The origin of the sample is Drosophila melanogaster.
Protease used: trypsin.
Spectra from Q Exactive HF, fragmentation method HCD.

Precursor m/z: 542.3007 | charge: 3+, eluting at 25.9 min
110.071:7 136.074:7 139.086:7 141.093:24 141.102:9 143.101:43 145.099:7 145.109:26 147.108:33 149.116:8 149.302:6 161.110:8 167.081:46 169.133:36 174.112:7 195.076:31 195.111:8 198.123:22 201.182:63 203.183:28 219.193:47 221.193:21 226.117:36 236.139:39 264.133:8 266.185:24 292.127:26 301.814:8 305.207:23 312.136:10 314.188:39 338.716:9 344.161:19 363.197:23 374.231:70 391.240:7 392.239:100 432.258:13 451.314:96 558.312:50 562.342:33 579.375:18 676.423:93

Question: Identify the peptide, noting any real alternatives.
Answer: (itraq8)-SPS(ph)PPVPQK(itraq8)
ID confidence: firm, 98%

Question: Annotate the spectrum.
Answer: 451.31: y1, 579.38: y2, 676.42: y3, 338.72: y3^2, 392.24: b1, 562.34: y2-NH3, 558.31: b3-H3PO4